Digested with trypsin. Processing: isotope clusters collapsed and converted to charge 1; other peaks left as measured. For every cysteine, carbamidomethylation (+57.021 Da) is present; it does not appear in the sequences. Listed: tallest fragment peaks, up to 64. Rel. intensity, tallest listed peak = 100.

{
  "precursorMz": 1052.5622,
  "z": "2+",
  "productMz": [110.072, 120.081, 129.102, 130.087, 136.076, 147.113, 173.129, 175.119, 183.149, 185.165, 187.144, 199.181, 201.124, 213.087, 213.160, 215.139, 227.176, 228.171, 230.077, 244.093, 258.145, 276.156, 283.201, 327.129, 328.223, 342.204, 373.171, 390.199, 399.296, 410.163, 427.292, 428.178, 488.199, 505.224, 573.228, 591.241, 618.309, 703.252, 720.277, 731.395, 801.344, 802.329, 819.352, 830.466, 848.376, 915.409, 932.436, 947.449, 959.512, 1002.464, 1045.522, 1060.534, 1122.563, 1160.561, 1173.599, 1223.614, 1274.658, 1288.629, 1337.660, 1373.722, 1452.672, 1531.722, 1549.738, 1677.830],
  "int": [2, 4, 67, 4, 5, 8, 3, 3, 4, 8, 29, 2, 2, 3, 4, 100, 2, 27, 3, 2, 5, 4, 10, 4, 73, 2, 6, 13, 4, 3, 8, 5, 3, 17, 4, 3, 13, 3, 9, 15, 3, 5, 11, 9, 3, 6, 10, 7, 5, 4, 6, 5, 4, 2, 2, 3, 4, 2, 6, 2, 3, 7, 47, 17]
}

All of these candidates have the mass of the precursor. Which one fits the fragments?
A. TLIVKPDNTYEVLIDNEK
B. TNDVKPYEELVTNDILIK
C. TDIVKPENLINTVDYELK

The answer is TLIVKPDNTYEVLIDNEK, option A.

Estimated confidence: 0.99
Ions assigned: 147.11 -> y1, 276.16 -> y2, 390.20 -> y3, 505.22 -> y4, 618.31 -> y5, 731.40 -> y6, 830.47 -> y7, 959.51 -> y8, 1122.56 -> y9, 1223.61 -> y10, 1337.66 -> y11, 1452.67 -> y12, 1549.74 -> y13, 1677.83 -> y14, 215.14 -> b2, 328.22 -> b3, 427.29 -> b4, 1274.66 -> b11, 1373.72 -> b12, 129.10 -> y1-H2O, 130.09 -> y1-NH3, 258.15 -> y2-H2O, 373.17 -> y3-NH3, 488.20 -> y4-NH3, 1531.72 -> y13-H2O, 187.14 -> a2, 399.30 -> a4, 185.17 -> internal IV-CO, 199.18 -> internal LI-CO, 213.09 -> internal PD, 213.16 -> internal IV, 227.18 -> internal LI, 228.17 -> internal VK, 230.08 -> internal DN, 244.09 -> internal NE, 327.13 -> internal PDN, 342.20 -> internal EVL, 428.18 -> internal PDNT, 591.24 -> internal PDNTY, 720.28 -> internal PDNTYE, 136.08 -> imm Y